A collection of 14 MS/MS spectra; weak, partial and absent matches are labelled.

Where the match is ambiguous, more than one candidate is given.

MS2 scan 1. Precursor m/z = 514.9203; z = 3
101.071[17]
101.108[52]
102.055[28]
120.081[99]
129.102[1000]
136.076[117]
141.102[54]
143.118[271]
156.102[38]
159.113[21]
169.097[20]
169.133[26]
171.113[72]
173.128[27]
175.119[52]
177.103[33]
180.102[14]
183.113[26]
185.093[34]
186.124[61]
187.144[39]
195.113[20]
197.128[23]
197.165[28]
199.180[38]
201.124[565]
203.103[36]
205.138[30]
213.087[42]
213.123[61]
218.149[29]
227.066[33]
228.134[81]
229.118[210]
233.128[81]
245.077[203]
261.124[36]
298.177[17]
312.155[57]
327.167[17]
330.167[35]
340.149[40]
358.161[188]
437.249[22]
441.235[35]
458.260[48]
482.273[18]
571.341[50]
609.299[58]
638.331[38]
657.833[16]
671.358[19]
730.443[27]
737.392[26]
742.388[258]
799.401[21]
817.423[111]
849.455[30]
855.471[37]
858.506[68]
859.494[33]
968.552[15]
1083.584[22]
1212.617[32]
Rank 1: DITTLM(+15.99)DKGDVYR, almost certain, 99%
Mods: oxidation on M6; Protein match: Adenine phosphoribosyltransferase (apt, O34443)
Fragment annotation: {"101.108": "imm(K)", "136.076": "imm(Y)", "175.119": "y1", "201.124": "a2", "229.118": "b2", "312.155": "b3-H2O", "330.167": "b3", "437.249": "y3", "609.299": "y5", "737.392": "y6"}

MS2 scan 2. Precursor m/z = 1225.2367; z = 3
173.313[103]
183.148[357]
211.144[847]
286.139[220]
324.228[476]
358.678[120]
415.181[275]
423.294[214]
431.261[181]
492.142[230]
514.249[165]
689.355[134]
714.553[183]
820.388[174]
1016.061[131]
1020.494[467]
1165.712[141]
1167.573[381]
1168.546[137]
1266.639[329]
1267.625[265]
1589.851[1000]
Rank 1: DGLEVMDSTASSLC[+71.0371]M[+15.9949]DNDIPLIVFSIMEEGNIK, about even, 55% / DGLEVM[+15.9949]DSTASSLC[+71.0371]MDNDIPLIVFSIMEEGNIK, less likely, 30%
Too few site-determining ions to place the modification firmly.
Protein match: Uridylate kinase (pyrH, O31749)
Fragment annotation, taking the likeliest candidate: {"183.148": "int. IP-CO", "211.144": "int. IP", "286.139": "b3", "324.228": "int. IPL", "415.181": "b4", "423.294": "int. PLIV", "431.261": "y4", "492.142": "int. M[+15.9949]DND", "514.249": "b5", "689.355": "y6", "820.388": "y7", "1020.494": "y9", "1167.573": "y10", "1266.639": "y11", "1589.851": "y14"}

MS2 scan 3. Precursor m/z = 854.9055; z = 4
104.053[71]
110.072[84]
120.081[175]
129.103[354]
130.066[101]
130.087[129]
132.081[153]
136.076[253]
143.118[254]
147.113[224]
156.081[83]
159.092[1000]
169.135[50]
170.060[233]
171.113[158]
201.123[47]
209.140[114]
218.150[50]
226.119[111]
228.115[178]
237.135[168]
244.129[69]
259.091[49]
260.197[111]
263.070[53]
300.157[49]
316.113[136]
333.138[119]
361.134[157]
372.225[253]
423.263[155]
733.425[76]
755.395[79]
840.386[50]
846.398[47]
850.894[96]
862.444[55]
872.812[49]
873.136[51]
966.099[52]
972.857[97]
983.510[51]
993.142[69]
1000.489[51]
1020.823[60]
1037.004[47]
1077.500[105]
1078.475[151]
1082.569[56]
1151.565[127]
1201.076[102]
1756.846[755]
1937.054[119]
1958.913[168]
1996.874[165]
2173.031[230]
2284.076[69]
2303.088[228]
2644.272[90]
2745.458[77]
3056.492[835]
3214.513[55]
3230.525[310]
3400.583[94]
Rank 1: WC[+71.0371]GANGIDKVETLSDHRDMSFGEAFGVYIK, highly likely, 90%
Protein match: Thiol peroxidase (tpx, P80864)
Fragment annotation: {"104.053": "imm(M)", "110.072": "imm(H)", "120.081": "imm(F)", "129.103": "y1-H2O", "130.087": "y1-NH3", "136.076": "imm(Y)", "143.118": "int. GI-CO", "147.113": "y1", "159.092": "imm(W)", "171.113": "int. GI", "201.123": "int. LS", "244.129": "int. DK", "260.197": "y2", "333.138": "a2", "361.134": "b2", "423.263": "y3", "983.510": "y9", "1000.489": "y27³⁺", "1077.500": "y29³⁺", "1201.076": "y21²⁺", "1756.846": "y15", "1958.913": "y17", "2173.031": "y19", "2284.076": "y20-H2O", "2644.272": "y23", "3056.492": "y28", "3230.525": "y29"}

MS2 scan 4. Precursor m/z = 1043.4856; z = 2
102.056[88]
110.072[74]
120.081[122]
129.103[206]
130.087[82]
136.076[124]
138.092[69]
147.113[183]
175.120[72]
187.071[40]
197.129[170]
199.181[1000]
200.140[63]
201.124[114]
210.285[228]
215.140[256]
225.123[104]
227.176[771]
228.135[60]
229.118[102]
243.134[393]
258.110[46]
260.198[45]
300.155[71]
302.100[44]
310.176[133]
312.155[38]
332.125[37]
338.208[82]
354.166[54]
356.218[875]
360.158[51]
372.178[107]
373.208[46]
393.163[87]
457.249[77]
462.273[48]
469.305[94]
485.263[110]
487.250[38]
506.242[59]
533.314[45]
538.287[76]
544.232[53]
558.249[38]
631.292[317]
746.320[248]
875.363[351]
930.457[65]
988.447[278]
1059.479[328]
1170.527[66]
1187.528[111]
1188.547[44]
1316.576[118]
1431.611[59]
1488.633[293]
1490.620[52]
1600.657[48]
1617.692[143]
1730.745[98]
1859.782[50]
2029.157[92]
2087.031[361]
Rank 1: LIELEGDEQALEDC[+71.0371]FYK, highly likely, 90%
Protein match: Phosphoglucomutase (pgcA, P18159)
Fragment annotation: {"102.056": "imm(E)", "120.081": "imm(F)", "129.103": "y1-H2O", "130.087": "y1-NH3", "136.076": "imm(Y)", "147.113": "y1", "187.071": "int. EG", "199.181": "a2", "215.140": "int. IE-CO", "225.123": "int. IE-H2O", "227.176": "b2", "243.134": "int. IE", "258.110": "int. EQ", "300.155": "int. LEG", "302.100": "int. EGD", "310.176": "y2", "338.208": "b3-H2O", "354.166": "int. ELE-H2O", "356.218": "b3", "372.178": "int. ELE", "457.249": "y3", "469.305": "b4", "485.263": "int. IELE", "631.292": "y4", "746.320": "y5", "875.363": "y6", "988.447": "y7", "1059.479": "y8", "1170.527": "y9-NH3", "1187.528": "y9", "1316.576": "y10", "1431.611": "y11", "1488.633": "y12", "1600.657": "y13-NH3", "1617.692": "y13", "1730.745": "y14", "1859.782": "y15"}

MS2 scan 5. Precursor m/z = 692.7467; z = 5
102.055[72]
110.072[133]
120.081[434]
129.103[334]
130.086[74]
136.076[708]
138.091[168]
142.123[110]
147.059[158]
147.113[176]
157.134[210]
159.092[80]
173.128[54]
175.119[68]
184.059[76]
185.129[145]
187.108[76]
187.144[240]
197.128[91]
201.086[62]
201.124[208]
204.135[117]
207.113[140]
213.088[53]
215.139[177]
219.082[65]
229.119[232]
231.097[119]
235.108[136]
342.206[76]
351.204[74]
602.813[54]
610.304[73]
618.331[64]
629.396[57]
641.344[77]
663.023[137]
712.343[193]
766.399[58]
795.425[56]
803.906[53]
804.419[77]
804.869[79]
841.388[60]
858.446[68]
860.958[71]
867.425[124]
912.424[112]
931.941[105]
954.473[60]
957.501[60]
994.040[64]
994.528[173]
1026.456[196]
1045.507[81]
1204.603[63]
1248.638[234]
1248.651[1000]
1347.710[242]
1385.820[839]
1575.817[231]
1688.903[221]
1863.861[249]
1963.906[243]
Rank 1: EEDFGKPFIAVC[+71.0371]NSYIDIVPGHVHLQEFGK, highly likely, 90%
Protein match: Dihydroxy-acid dehydratase (ilvD, P51785)
Fragment annotation: {"102.055": "a1", "110.072": "imm(H)", "120.081": "imm(F)", "129.103": "y1-H2O", "130.086": "y1-NH3", "136.076": "imm(Y)", "147.113": "y1", "187.108": "y2-NH3", "204.135": "y2", "231.097": "a2", "351.204": "y3", "804.869": "b14²⁺", "858.446": "y7", "957.501": "y8", "1045.507": "b9-H2O", "1248.651": "y11", "1347.710": "y12", "1575.817": "y14", "1688.903": "y15"}

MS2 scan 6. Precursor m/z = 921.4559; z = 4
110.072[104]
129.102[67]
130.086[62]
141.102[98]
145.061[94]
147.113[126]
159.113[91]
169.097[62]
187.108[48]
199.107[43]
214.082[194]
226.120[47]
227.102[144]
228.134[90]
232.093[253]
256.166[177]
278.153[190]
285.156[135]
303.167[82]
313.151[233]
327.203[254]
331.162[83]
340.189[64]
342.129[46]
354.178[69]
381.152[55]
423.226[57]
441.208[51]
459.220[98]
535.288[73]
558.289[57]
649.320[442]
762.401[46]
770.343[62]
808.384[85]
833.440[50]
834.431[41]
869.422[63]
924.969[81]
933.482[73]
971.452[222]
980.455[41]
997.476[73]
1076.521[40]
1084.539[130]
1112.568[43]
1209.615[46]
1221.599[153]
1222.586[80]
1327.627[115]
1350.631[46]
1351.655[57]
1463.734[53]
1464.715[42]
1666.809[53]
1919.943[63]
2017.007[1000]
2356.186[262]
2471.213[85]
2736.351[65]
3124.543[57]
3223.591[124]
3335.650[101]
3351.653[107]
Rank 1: SGSVQVEFLHQDPELPAGQTVLEHIYSGESAVMK, almost certain, 99%
Mods: none; Protein match: Uncharacterized ABC transporter ATP-binding protein YfmR (yfmR, O06476)
Fragment annotation: {"110.072": "imm(H)", "129.102": "y1-H2O", "130.086": "y1-NH3", "141.102": "int. PA-CO", "145.061": "b2", "147.113": "y1", "159.113": "int. SV-CO", "169.097": "int. PA", "187.108": "int. SV", "199.107": "int. PE-CO", "214.082": "b3-H2O", "226.120": "int. PAG", "227.102": "int. PE", "228.134": "int. VQ", "232.093": "b3", "278.153": "y2", "303.167": "a4", "313.151": "b4-H2O", "327.203": "int. VQV", "331.162": "b4", "340.189": "int. PEL", "342.129": "int. DPE", "354.178": "int. PAGQ", "381.152": "int. HQD", "441.208": "b5-H2O", "459.220": "b5", "535.288": "y5", "558.289": "b6", "808.384": "y8", "924.969": "y17²⁺", "971.452": "y9", "1084.539": "b10", "1221.599": "y11", "1327.627": "b12", "1350.631": "y12", "1463.734": "y13", "1666.809": "b15", "1919.943": "y18", "2017.007": "y19", "2356.186": "y22", "2471.213": "y23", "2736.351": "y25", "3335.650": "y30-NH3"}

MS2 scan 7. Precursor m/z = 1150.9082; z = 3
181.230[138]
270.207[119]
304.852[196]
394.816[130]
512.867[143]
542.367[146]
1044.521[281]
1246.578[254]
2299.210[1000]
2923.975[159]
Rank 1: KQFETFQILNEKGEVVNEAAMPDLTDDQLK, about even, 60% / anything else, about even, 40%
Fragment annotation: {"1044.521": "y9", "1246.578": "y11"}

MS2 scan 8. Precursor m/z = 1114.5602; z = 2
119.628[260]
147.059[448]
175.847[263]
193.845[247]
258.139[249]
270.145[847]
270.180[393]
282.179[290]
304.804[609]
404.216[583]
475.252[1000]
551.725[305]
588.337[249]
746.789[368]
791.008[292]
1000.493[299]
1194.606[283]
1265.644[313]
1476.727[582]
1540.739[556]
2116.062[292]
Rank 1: VSTIC[+71.0371]IGM[+15.9949]AASMGAFLLAAGEK, highly likely, 90%
Protein match: ATP-dependent Clp protease proteolytic subunit (clpP, P80244)
Fragment annotation: {"270.145": "b3-H2O", "404.216": "y4", "475.252": "y5", "588.337": "y6", "1194.606": "y12", "1265.644": "y13", "1540.739": "y16"}

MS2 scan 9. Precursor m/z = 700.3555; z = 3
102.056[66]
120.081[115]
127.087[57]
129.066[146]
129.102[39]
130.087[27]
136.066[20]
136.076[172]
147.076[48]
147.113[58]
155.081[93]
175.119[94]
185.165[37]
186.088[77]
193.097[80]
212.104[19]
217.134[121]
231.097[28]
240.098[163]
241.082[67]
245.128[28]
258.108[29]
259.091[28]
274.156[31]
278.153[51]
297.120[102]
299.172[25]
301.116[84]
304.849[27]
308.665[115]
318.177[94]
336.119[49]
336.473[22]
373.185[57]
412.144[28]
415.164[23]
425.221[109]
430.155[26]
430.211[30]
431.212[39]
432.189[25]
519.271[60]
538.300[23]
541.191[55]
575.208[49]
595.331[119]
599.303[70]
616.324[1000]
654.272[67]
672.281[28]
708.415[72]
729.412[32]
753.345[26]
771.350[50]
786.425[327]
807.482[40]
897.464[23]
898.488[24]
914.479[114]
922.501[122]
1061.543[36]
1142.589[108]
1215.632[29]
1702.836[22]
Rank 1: EEDGQLVLGPFQGLPAC[+71.0371]VR, highly likely, 90%
Protein match: Protein YtsP (ytsP, O34553)
Fragment annotation: {"102.056": "a1", "120.081": "imm(F)", "127.087": "int. GP-CO", "155.081": "int. GP", "175.119": "y1", "186.088": "int. GQ", "217.134": "int. PF-CO", "231.097": "a2", "241.082": "b2-H2O", "245.128": "int. PF", "259.091": "b2", "299.172": "int. GQL", "301.116": "int. DGQ", "308.665": "y5²⁺", "373.185": "int. PFQ", "430.155": "int. EDGQ", "430.211": "int. GPFQ", "431.212": "y3-NH3", "519.271": "y4", "541.191": "b5-H2O", "599.303": "y5-NH3", "616.324": "y5", "654.272": "b6-H2O", "672.281": "b6", "729.412": "y6", "753.345": "b7-H2O", "771.350": "b7", "786.425": "y7", "897.464": "y8-NH3", "914.479": "y8", "1061.543": "y9", "1215.632": "y11"}

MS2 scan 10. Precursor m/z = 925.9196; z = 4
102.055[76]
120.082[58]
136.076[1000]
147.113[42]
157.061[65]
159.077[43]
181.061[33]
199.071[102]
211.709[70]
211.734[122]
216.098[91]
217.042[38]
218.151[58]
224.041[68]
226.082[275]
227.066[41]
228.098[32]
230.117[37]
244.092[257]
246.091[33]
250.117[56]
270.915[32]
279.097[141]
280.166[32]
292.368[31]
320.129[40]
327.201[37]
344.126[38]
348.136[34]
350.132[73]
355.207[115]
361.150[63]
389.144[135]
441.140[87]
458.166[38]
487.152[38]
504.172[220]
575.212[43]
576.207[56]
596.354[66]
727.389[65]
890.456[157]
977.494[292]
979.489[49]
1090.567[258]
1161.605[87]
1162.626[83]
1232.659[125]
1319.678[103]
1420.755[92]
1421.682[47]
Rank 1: ENYDAYDGFVITHGTDTM(+15.99)AYTSAALSYMLQHAK, highly likely, 90%
Mods: oxidation on M18; Protein match: L-asparaginase 1 (ansA, P26900)
Fragment annotation: {"102.055": "a1", "120.082": "imm(F)", "136.076": "imm(Y)", "147.113": "y1", "159.077": "int. GT", "216.098": "a2", "218.151": "y2", "226.082": "b2-H2O", "227.066": "b2-NH3", "244.092": "b2", "279.097": "int. YD", "320.129": "int. TM(+15.99)A", "350.132": "int. YDA", "355.207": "y3", "389.144": "b3-H2O", "504.172": "b4-H2O", "575.212": "b5-H2O", "596.354": "y5", "727.389": "y6", "890.456": "y7", "977.494": "y8", "1090.567": "y9", "1161.605": "y10", "1232.659": "y11", "1319.678": "y12"}

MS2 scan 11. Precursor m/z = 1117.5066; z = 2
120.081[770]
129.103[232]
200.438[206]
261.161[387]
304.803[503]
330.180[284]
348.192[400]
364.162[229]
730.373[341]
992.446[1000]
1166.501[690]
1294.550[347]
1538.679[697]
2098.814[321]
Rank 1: LFSFNSPFGAC[+71.0371]PTC[+71.0371]DGLGMK, highly likely, 90%
Protein match: UvrABC system protein A (uvrA, O34863)
Fragment annotation: {"120.081": "imm(F)", "129.103": "y1-H2O", "261.161": "b2", "330.180": "b3-H2O", "348.192": "b3", "992.446": "y9", "1166.501": "y10", "1294.550": "y12", "1538.679": "y14"}

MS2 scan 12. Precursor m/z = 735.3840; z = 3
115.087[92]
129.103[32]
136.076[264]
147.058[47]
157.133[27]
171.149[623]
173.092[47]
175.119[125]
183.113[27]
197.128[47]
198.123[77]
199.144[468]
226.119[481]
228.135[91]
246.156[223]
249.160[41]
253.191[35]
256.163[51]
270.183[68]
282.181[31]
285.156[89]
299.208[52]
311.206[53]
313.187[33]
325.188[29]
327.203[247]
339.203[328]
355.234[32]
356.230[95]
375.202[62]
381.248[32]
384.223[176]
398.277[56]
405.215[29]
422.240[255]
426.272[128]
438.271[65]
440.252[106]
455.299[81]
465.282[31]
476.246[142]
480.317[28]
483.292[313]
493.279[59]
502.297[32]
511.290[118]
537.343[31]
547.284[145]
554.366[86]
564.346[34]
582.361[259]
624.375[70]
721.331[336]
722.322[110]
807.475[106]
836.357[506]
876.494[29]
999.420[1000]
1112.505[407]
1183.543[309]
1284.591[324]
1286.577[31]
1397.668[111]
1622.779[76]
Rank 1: VVAGVGVPQITAIYDC[+71.0371]ATEAR, highly likely, 90%
Protein match: Inosine-5'-monophosphate dehydrogenase (guaB, P21879)
Fragment annotation: {"136.076": "imm(Y)", "171.149": "a2", "173.092": "int. TA", "175.119": "y1", "197.128": "int. VP", "198.123": "int. PQ-CO", "199.144": "b2", "226.119": "int. PQ", "228.135": "int. VAG", "246.156": "y2", "256.163": "int. VGV", "270.183": "b3", "285.156": "int. AGVG", "299.208": "a4", "313.187": "int. GVGV", "325.188": "int. VPQ", "327.203": "b4", "339.203": "int. PQI", "375.202": "y3", "398.277": "a5", "426.272": "b5", "438.271": "int. VPQI", "440.252": "int. PQIT", "455.299": "a6", "465.282": "b6-H2O", "476.246": "y4", "483.292": "b6", "511.290": "int. PQITA", "547.284": "y5", "554.366": "a7", "564.346": "b7-H2O", "582.361": "b7", "624.375": "int. PQITAI", "721.331": "y6", "807.475": "b9", "836.357": "y7", "999.420": "y8", "1112.505": "y9", "1183.543": "y10", "1284.591": "y11", "1397.668": "y12", "1622.779": "y14"}

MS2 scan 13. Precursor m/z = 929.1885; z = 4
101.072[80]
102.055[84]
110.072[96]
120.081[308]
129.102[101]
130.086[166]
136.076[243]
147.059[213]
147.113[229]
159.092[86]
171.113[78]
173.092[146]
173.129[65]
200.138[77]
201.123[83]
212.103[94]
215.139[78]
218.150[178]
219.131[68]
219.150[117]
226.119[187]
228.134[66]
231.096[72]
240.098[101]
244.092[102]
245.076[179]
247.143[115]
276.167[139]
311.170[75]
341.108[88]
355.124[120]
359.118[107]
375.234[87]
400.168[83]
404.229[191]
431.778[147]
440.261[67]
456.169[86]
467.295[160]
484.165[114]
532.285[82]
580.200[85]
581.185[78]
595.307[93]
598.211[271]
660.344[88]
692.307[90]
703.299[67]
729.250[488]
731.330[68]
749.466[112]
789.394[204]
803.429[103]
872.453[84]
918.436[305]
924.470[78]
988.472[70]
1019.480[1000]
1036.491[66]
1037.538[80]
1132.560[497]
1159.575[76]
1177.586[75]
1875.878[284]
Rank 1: FVSLDQLC[+71.0371]LSPQC[+71.0371]GFASTEEGNLLTEEQQWAK, highly likely, 90%
Protein match: Uncharacterized protein YxjH (yxjH, P42319)
Fragment annotation: {"101.072": "imm(Q)", "102.055": "imm(E)", "120.081": "imm(F)", "129.102": "y1-H2O", "130.086": "y1-NH3", "147.113": "y1", "159.092": "imm(W)", "200.138": "y2-H2O", "201.123": "y2-NH3", "215.139": "int. LT", "218.150": "y2", "219.150": "a2", "226.119": "int. PQ", "228.134": "int. NL", "231.096": "int. TE", "244.092": "int. DQ", "247.143": "b2", "400.168": "int. PQC[+71.0371]", "404.229": "y3", "532.285": "y4", "660.344": "y5", "789.394": "y6", "803.429": "b7", "918.436": "y7", "1019.480": "y8", "1132.560": "y9", "1159.575": "b10-H2O", "1177.586": "b10"}

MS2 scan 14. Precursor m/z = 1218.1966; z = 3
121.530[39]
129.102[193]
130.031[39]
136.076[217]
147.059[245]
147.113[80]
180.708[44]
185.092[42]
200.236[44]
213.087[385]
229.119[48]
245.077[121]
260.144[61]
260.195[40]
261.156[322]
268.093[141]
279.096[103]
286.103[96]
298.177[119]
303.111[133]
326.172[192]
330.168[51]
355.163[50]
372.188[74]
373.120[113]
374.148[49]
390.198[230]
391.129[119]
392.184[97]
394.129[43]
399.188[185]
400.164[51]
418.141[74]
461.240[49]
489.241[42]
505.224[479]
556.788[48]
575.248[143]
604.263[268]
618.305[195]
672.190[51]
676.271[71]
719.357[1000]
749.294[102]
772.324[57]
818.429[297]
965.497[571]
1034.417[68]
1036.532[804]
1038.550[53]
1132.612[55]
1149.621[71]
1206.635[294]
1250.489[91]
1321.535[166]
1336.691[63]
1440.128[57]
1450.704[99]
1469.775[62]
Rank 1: DTC[+71.0371]IAC[+71.0371]GAC[+71.0371]GAAAPDIYDYDDEGIAFVTLDENK, highly likely, 90%
Protein match: Ferredoxin (fer, P50727)
Fragment annotation: {"129.102": "y1-H2O", "136.076": "imm(Y)", "147.113": "y1", "185.092": "int. PD-CO", "213.087": "int. PD", "229.119": "int. DI", "245.077": "int. DE", "261.156": "y2", "279.096": "int. YD", "303.111": "int. AC[+71.0371]G", "326.172": "int. PDI", "330.168": "int. TLD", "355.163": "int. AAPD", "372.188": "y3-H2O", "373.120": "b3-H2O", "374.148": "int. AC[+71.0371]GA", "390.198": "y3", "391.129": "b3", "392.184": "int. DIY", "505.224": "y4", "575.248": "b5", "604.263": "int. PDIYD", "618.305": "y5", "719.357": "y6", "749.294": "b6", "818.429": "y7", "965.497": "y8", "1036.532": "y9", "1149.621": "y10", "1206.635": "y11", "1250.489": "b12", "1321.535": "b13", "1450.704": "y13"}

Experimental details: Sample organism: Bacillus subtilis subsp. subtilis str. 168. B. subtilis 168 cells crosslinked in cell with DSSO or untreated, lysed, native size-exclusion co-fractionation, trypsin digestion, C18 cleanup; label-free LC-MS/MS on Q Exactive HF with Ultimate 3000, 90 min gradient; MaxQuant peak lists. Enzyme: trypsin.